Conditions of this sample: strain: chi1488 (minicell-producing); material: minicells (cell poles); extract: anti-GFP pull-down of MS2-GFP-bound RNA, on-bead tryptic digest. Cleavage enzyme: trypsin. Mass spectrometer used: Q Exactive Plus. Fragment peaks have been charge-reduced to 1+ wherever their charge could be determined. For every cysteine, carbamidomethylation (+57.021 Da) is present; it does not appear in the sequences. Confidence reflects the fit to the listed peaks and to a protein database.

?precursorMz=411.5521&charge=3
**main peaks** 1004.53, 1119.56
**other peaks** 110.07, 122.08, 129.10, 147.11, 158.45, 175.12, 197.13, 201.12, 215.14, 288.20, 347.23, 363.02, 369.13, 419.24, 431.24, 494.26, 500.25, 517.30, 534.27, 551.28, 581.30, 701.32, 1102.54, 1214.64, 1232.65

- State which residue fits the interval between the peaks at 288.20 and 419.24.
  Gap 131.04: methionine (M), residue mass 131.04.

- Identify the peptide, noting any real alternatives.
  IDGREKDMIR (99%)

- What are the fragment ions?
  y1: 175.12
a2: 201.12
y2: 288.20
y3: 419.24
y8-NH3^2: 494.26
y4: 534.27
y9-H2O^2: 551.28
y8: 1004.53
y9-NH3: 1102.54
y9: 1119.56
prec: 1232.65